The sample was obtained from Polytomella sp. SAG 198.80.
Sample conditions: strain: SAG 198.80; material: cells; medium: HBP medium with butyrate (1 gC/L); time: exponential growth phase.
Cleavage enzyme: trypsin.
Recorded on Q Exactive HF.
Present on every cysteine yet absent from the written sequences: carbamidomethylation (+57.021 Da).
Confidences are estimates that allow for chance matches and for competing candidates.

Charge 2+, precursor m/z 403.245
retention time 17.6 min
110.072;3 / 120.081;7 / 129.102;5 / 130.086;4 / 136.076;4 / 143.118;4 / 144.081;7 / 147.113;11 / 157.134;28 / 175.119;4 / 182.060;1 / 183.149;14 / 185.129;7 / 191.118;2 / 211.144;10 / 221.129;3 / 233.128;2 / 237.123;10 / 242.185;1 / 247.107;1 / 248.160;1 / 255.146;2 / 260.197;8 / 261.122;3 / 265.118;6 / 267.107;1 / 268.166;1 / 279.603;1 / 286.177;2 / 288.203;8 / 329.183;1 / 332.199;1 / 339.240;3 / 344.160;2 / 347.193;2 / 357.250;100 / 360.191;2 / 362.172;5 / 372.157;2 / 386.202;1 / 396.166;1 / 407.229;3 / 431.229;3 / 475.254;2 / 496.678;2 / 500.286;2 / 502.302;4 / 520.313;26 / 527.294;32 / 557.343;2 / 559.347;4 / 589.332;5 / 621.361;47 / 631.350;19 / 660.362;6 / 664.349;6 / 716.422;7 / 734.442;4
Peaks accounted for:
- 129.102: y1-H2O
- 130.086: y1-NH3
- 136.076: immonium Y
- 147.113: y1
- 157.134: a2
- 183.149: internal PI-CO
- 185.129: b2
- 211.144: internal PI
- 233.128: internal YP-CO
- 237.123: internal TY-CO
- 242.185: y2-H2O
- 247.107: internal TY-H2O
- 260.197: y2
- 261.122: internal YP
- 265.118: internal TY
- 268.166: b3-H2O
- 286.177: b3
- 339.240: y3-H2O
- 344.160: internal TYP-H2O
- 357.250: y3
- 362.172: internal TYP
- 431.229: b4-H2O
- 475.254: internal LTYP
- 502.302: y4-H2O
- 520.313: y4
- 621.361: y5
- 734.442: y6
Sequences that fit: {"ALTYPIK": "confident"}
PTMs: none
Formula: C39H64N8O10
Calculated monoisotopic mass: 804.4745 Da
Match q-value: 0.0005
Source protein: Uncharacterized protein (PPAR00522_LOCUS17685, A0A7S0VJG3)
Precursor neutral mass: 804.475 Da
Order not shown by the fragments: none